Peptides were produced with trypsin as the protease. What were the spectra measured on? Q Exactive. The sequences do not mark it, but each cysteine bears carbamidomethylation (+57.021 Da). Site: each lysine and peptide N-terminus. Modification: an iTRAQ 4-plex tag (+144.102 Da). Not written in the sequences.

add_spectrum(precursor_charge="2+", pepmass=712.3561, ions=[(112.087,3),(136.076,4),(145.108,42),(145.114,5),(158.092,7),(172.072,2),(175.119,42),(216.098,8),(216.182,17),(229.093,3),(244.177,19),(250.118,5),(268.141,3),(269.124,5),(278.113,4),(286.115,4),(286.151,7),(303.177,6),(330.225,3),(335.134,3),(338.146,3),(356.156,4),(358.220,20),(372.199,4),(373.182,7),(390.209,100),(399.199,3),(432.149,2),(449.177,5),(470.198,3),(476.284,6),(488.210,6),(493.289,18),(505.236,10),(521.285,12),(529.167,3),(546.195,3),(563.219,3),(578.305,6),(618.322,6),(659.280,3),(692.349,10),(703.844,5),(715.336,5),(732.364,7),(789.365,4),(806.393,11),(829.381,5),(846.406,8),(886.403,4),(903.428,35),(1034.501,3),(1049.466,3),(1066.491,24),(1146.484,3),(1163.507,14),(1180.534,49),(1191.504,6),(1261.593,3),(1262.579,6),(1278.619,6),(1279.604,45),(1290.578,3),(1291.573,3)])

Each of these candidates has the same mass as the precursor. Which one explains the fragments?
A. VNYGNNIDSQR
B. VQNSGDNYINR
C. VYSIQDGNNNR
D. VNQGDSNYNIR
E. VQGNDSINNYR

Select A (VNYGNNIDSQR). Count the b and y ions that match: 17 for A, 3 for B, 3 for C, 5 for D and 3 for E.

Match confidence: 99%
Peak assignments:
m/z 175.119: y1
m/z 303.177: y2
m/z 390.209: y3
m/z 505.236: y4
m/z 618.322: y5
m/z 732.364: y6
m/z 846.406: y7
m/z 903.428: y8
m/z 1066.491: y9
m/z 1180.534: y10
m/z 244.177: b1
m/z 358.220: b2
m/z 521.285: b3
m/z 578.305: b4
m/z 692.349: b5
m/z 806.393: b6
m/z 1034.501: b8
m/z 158.092: y1-NH3
m/z 286.151: y2-NH3
m/z 372.199: y3-H2O
m/z 373.182: y3-NH3
m/z 488.210: y4-NH3
m/z 715.336: y6-NH3
m/z 829.381: y7-NH3
m/z 886.403: y8-NH3
m/z 1049.466: y9-NH3
m/z 1163.507: y10-NH3
m/z 789.365: b6-NH3
m/z 216.182: a1
m/z 330.225: a2
m/z 493.289: a3
m/z 703.844: precursor-NH3^2
m/z 172.072: int. GN
m/z 216.098: int. SQ
m/z 229.093: int. NN
m/z 250.118: int. NY-CO
m/z 278.113: int. NY
m/z 286.115: int. GNN
m/z 335.134: int. NYG
m/z 399.199: int. GNNI
m/z 449.177: int. NYGN
m/z 112.087: R-NH3 immonium
m/z 136.076: Y immonium
m/z 145.108: whole tag